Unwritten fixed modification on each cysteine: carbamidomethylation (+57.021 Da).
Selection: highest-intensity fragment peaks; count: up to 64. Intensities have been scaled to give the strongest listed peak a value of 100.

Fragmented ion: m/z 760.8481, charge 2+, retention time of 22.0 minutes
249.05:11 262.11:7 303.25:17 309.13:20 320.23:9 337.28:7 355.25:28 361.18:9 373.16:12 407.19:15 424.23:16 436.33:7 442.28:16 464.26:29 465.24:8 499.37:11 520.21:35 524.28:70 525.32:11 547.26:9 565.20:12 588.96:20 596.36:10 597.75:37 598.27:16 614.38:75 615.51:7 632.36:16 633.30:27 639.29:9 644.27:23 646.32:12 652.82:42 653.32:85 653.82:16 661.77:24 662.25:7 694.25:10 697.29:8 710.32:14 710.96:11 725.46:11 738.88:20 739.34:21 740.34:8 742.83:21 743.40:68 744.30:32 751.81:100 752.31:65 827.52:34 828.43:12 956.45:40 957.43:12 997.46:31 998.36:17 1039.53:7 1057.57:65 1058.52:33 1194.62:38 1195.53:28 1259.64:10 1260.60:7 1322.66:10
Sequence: TPQHTESTDYVSR
Certainty: 99%
Molecular formula: C63H97N19O25 | Calculated monoisotopic mass: 1519.6903 Da | Precursor error: -5.7 ppm | Bond coverage: 10 of 12 | Protein's organism: Prymnesium parvum | Order not fixed by the main ion series: S7-T8, S12-R13
Annotated peaks:
  751.81 prec-18(2+)
  524.28 y4
  1057.57 y9
  956.45 y8
  1194.62 y10
  597.75 y10(2+)
  827.52 y7
  1058.52 y9 13C
  997.46 b9
  464.26 b4
  1195.53 y10 13C
  661.77 y11(2+)
  588.96 y10-18(2+)
  309.13 b3-18
  998.36 b9 13C
  710.32 y12(2+)
  565.20 b5
  828.43 y7 13C
  957.43 y8 13C
  525.32 y4 13C
  499.37 b9(2+)
  1322.66 y11
  1259.64 b11
  694.25 b6
  639.29 y5
  361.18 y3
  547.26 b5-18
  465.24 b4 13C
  436.33 a4
  1260.60 b11 13C
  1039.53 y9-18
  262.11 y2

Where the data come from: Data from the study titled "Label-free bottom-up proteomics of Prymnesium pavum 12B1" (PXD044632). The sample derives from Prymnesium parvum. Experimental condition: strain: 12B1; material: lyophilized cell pellet; extract: tryptic peptides (urea/SDS lysate). The peptides result from digestion with trypsin. Fragmentation was carried out by CID, with Orbitrap Fusion as the instrument. Fragment masses are of low resolution, good to about 0.5 m/z.